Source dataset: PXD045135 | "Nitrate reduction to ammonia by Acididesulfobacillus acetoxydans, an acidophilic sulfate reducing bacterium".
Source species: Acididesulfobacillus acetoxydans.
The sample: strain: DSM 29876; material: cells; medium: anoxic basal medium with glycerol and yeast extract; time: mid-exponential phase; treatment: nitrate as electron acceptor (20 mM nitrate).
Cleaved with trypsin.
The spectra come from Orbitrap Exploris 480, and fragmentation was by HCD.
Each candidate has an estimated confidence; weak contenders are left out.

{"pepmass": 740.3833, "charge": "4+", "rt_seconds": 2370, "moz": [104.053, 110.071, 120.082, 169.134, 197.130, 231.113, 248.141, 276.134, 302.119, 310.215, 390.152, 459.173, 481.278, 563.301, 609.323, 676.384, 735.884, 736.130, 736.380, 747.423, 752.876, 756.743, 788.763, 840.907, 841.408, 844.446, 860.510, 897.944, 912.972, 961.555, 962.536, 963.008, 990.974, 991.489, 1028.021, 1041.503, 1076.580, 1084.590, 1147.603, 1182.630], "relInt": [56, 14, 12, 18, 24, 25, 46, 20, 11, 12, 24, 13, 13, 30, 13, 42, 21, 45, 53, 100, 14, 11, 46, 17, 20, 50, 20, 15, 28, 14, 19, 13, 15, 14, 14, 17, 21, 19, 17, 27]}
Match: QFMSTPVIMVHPNDTIADTIALMREK, probability 90%
Modifications: none
Error: +7.7 ppm
Bond coverage: 13 of 25
Source protein: CBS domain protein (DEACI_0430, A0A8S0WVR3)
Protein positions: 5-30
Order not shown by the fragments: Q1-F2, M3-T5, P6-V7, M9-V10, P12-I16, M23-K26
Fragment assignments: 104.053 [immonium M]; 110.071 [immonium H]; 120.082 [immonium F]; 169.134 [internal PV-28]; 197.130 [internal PV]; 248.141 [a2]; 276.134 [b2]; 310.215 [internal PVI]; 390.152 [b3-17]; 481.278 [y8^2+]; 563.301 [y4]; 676.384 [y5]; 735.884 [prec-18^4+]; 736.130 [prec-17^4+]; 736.380 [prec-17^4+ isotope]; 747.423 [y6]; 788.763 [y21^3+]; 840.907 [b15-18^2+]; 841.408 [b15-17^2+]; 844.446 [y15^2+]; 860.510 [y7]; 897.944 [b16-17^2+]; 912.972 [y16^2+]; 961.555 [y8]; 990.974 [b18-17^2+]; 1028.021 [y18^2+]; 1041.503 [b19-17^2+]; 1076.580 [y9]; 1084.590 [y19^2+]; 1147.603 [y10]; 1182.630 [y21^2+]